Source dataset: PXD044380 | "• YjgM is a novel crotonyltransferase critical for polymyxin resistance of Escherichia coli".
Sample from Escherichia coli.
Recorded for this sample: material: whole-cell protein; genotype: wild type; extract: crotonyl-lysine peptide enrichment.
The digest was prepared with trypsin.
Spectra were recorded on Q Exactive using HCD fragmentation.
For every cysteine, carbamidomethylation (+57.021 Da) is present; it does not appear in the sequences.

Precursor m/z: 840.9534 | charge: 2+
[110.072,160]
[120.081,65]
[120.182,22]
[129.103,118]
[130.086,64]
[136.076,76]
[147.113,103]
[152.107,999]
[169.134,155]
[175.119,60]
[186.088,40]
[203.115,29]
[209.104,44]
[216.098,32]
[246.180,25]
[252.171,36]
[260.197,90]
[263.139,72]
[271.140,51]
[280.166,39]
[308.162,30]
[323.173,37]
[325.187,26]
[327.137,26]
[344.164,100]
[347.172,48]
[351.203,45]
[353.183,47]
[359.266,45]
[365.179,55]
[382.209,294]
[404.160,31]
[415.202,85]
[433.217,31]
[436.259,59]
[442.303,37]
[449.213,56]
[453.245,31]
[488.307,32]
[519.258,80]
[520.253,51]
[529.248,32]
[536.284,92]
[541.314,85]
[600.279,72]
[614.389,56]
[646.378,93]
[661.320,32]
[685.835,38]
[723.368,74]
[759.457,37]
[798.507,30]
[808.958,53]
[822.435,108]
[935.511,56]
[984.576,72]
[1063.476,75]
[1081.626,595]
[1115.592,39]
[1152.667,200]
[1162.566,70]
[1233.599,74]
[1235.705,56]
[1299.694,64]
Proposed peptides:
#1 GQK[+68.0262]M[+15.9949]APPQISAEVLK [confident]
Formula: C74H125N19O23S; Calculated mass: 1679.8916 Da; Explained intensity: 44%; Bonds covered: 11 of 14; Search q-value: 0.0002; Organism: Escherichia coli
Matched peaks:
[110.072,160] = unknown
[120.081,65] = unknown
[120.182,22] = unknown
[129.103,118] = y1-H2O
[130.086,64] = y1-NH3
[136.076,76] = unknown
[147.113,103] = y1
[152.107,999] = unknown
[169.134,155] = unknown
[175.119,60] = unknown
[186.088,40] = b2
[203.115,29] = unknown
[209.104,44] = unknown
[216.098,32] = unknown
[246.180,25] = unknown
[252.171,36] = unknown
[260.197,90] = y2
[263.139,72] = unknown
[271.140,51] = unknown
[280.166,39] = unknown
[308.162,30] = unknown
[323.173,37] = internal-PPQ
[325.187,26] = unknown
[327.137,26] = unknown
[344.164,100] = unknown
[347.172,48] = unknown
[351.203,45] = unknown
[353.183,47] = unknown
[359.266,45] = y3
[365.179,55] = b3-NH3
[382.209,294] = b3
[404.160,31] = unknown
[415.202,85] = internal-K[+68.0262]M[+15.9949]A
[433.217,31] = unknown
[436.259,59] = internal-PPQI
[442.303,37] = unknown
[449.213,56] = unknown
[453.245,31] = unknown
[488.307,32] = y4
[519.258,80] = unknown
[520.253,51] = unknown
[529.248,32] = b4
[536.284,92] = b5-CH4SO
[541.314,85] = y10^2
[600.279,72] = b5
[614.389,56] = unknown
[646.378,93] = y6
[661.320,32] = unknown
[685.835,38] = unknown
[723.368,74] = unknown
[759.457,37] = y7
[798.507,30] = unknown
[808.958,53] = prec-CH4SO^2
[822.435,108] = unknown
[935.511,56] = unknown
[984.576,72] = y9
[1063.476,75] = unknown
[1081.626,595] = y10
[1115.592,39] = unknown
[1152.667,200] = y11
[1162.566,70] = unknown
[1233.599,74] = unknown
[1235.705,56] = y12-CH4SO
[1299.694,64] = y12